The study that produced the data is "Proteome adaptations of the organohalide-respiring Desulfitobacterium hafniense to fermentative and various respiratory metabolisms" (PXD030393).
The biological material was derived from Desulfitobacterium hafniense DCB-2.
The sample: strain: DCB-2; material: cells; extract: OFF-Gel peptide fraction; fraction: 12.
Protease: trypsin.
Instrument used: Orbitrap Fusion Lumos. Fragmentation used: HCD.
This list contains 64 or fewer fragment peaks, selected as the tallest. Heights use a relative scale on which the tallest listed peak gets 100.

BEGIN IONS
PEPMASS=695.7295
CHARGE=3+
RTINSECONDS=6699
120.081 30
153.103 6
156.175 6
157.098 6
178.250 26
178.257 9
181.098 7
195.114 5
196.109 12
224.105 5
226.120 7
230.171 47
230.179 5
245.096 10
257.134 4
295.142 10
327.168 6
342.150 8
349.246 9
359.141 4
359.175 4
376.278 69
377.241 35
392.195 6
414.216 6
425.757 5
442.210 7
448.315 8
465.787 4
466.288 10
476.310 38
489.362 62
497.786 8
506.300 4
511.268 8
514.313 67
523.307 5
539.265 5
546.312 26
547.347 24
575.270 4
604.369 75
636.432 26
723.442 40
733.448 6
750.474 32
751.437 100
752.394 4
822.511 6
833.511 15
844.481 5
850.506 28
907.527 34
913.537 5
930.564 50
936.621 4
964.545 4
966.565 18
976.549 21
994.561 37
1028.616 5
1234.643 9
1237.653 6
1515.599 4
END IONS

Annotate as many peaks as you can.
| m/z | ion |
|---|---|
| 376.28 | y1 |
| 489.36 | y2 |
| 636.43 | y3 |
| 750.47 | y4 |
| 497.79 | y6++ |
| 546.31 | y7++ |
| 377.24 | b1 |
| 476.31 | b2 |
| 547.35 | b3 |
| 604.37 | b4 |
| 751.44 | b5 |
| 850.51 | b6 |
| 907.53 | b7 |
| 994.56 | b8 |
| 733.45 | y4-NH3 |
| 833.51 | y5-CH4SO |
| 930.56 | y6-CH4SO |
| 465.79 | y6-CH4SO++ |
| 514.31 | y7-CH4SO++ |
| 976.55 | b8-H2O |
| 349.25 | a1 |
| 448.32 | a2 |
| 723.44 | a5 |
| 822.51 | a6 |
| 966.57 | a8 |
| 157.10 | int(VG) |
| 195.11 | int(PP) |
| 245.10 | int(PM[+15.9949]) |
| 342.15 | int(PPM[+15.9949]) |
| 359.14 | int(PM[+15.9949]N) |
| 120.08 | imm(F) |
| 230.17 | whole tag |

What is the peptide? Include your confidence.
[+229.1629]-FVAGFVGSPPM[+15.9949]NFIK[+229.1629]
Estimated confidence: 98%

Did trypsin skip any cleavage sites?
Zero.

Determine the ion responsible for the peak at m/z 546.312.
The annotation at m/z 546.312 is y7++, which stands for the last 7 residues (PPMNFIK), charge 2+.